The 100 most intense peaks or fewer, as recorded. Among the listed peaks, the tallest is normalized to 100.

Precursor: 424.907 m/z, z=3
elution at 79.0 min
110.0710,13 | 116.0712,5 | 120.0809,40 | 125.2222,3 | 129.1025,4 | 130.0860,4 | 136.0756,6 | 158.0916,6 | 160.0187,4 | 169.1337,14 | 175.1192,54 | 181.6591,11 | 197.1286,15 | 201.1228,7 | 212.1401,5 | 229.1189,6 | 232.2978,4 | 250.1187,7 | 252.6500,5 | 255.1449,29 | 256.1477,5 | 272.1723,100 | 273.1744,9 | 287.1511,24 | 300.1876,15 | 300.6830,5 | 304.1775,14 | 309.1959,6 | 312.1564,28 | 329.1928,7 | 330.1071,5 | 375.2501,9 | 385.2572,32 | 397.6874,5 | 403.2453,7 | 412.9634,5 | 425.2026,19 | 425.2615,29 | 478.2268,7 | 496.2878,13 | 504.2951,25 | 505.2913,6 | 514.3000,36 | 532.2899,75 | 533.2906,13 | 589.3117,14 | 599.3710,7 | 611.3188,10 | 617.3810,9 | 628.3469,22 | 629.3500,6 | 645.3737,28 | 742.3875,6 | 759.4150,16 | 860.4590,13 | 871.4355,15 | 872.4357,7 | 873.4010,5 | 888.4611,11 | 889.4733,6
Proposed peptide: FRVELNELPR (near certain, 99%)
Mods: none
Elemental formula: C57H93N17O16
Theoretical neutral mass: 1271.6986 Da
Cleavages seen: 8 of 9
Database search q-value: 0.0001
Neutral mass: 1271.699 Da
Marked peaks:
| m/z | ion |
|---|---|
| 175.1192 | y(1) |
| 272.1723 | y(2) |
| 385.2572 | y(3) |
| 514.3000 | y(4) |
| 628.3469 | y(5) |
| 304.1775 | b(2) |
| 403.2453 | b(3) |
| 532.2899 | b(4) |
| 645.3737 | b(5) |
| 759.4150 | b(6) |
| 888.4611 | b(7) |
| 158.0916 | y(1)-NH3 |
| 255.1449 | y(2)-NH3 |
| 496.2878 | y(4)-H2O |
| 611.3188 | y(5)-NH3 |
| 287.1511 | b(2)-NH3 |
| 742.3875 | b(6)-NH3 |
| 871.4355 | b(7)-NH3 |
| 375.2501 | a(3) |
| 504.2951 | a(4) |
| 617.3810 | a(5) |
| 860.4590 | a(7) |
| 201.1228 | internal VE-CO |
| 229.1189 | internal VE |
| 120.0809 | imm. F |
| 256.1477 | y(2)-NH3 iso1 |
| 273.1744 | y(2) iso1 |
| 533.2906 | b(4) iso1 |
| 629.3500 | y(5) iso1 |
| 872.4357 | b(7)-NH3 iso1 |

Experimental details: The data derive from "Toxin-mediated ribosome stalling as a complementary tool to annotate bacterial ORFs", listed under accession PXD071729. The sample under study is from Mycobacterium tuberculosis H37Rv. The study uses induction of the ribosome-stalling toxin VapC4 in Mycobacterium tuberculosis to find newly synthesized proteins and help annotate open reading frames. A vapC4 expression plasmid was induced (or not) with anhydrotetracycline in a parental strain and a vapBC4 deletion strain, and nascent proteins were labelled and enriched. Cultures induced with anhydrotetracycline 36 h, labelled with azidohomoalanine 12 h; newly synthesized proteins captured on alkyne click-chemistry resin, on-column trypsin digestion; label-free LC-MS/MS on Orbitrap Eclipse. Cleavage enzyme: trypsin. For these measurements the instrument was Orbitrap Eclipse.